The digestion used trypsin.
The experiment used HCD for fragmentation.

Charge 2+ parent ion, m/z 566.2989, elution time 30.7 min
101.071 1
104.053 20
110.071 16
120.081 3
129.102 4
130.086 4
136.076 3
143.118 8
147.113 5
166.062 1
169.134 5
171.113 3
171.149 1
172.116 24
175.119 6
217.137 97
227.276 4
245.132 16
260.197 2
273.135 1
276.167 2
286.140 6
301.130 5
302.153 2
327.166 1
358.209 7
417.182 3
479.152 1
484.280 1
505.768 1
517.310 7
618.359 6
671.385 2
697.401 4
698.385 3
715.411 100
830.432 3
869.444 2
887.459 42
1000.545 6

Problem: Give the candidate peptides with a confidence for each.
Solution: MIGDPTGALTR 99%

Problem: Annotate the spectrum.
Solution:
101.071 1 ?
104.053 20 imm. M
110.071 16 ?
120.081 3 ?
129.102 4 ?
130.086 4 ?
136.076 3 ?
143.118 8 IG-CO internal
147.113 5 ?
166.062 1 ?
169.134 5 ?
171.113 3 IG internal
171.149 1 ?
172.116 24 ?
175.119 6 y1
217.137 97 a2
227.276 4 ?
245.132 16 b2
260.197 2 ?
273.135 1 ?
276.167 2 y2
286.140 6 IGD internal
301.130 5 ?
302.153 2 b3
327.166 1 PTGA internal
358.209 7 y7++
417.182 3 b4
479.152 1 ?
484.280 1 ?
505.768 1 ?
517.310 7 y5
618.359 6 y6
671.385 2 ?
697.401 4 y7-H2O
698.385 3 y7-NH3
715.411 100 y7
830.432 3 y8
869.444 2 y9-H2O
887.459 42 y9
1000.545 6 y10

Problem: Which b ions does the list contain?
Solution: b2, b3 and b4.

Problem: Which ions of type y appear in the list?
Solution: y1, y2, y5, y6, y7, y8, y9 and y10.

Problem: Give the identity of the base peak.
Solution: m/z 715.411: y7, the last 7 residues (PTGALTR), charge 1+.